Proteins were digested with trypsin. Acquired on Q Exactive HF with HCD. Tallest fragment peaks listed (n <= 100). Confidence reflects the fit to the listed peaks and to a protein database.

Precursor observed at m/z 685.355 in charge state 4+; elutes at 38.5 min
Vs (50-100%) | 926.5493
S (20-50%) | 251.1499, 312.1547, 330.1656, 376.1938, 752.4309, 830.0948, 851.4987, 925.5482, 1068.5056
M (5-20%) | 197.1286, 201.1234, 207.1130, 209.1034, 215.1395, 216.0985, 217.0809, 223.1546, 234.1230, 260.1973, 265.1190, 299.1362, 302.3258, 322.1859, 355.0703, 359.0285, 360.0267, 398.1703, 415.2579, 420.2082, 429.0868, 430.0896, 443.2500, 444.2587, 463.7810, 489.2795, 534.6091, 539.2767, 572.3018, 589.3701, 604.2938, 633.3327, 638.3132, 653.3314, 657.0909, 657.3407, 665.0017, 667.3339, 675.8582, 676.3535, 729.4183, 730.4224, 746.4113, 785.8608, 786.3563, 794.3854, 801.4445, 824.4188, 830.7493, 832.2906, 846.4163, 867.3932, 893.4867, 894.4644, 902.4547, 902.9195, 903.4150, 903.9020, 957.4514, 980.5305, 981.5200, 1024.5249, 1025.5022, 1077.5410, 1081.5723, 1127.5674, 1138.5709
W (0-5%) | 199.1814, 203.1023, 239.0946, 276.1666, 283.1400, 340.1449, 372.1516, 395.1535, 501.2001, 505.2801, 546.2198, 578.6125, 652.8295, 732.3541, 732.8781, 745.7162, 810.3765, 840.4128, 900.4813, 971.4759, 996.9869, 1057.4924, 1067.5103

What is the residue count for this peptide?
Residue count: 23.

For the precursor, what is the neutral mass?
Evaluating 4 × (m/z − 1.00728) gives 2737.391 Da.

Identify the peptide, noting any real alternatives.
1. IHALEKDKEALNTHNMFLQNMIK (prob. 90%)

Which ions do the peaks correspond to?
* 251.1499 = b2
* 830.0948 = y21³⁺
* 893.4867 = y7
* 572.3018 = b15³⁺
* 322.1859 = b3
* 1138.5709 = y9
* 1024.5249 = y8
* 223.1546 = a2
* 746.4113 = y6
* 633.3327 = y5
* 260.1973 = y2
* 665.0017 = b17³⁺
* 902.4547 = y15²⁺
* 638.3132 = y10²⁺
* 505.2801 = y4
* 996.9869 = b17²⁺
Probably mixed in: LSEIPVTALPATR [z=2] - b2 201.1234, y2 276.1666, b3 330.1656, b4 443.2500, y4 444.2587, y7 729.4183, y9 925.5482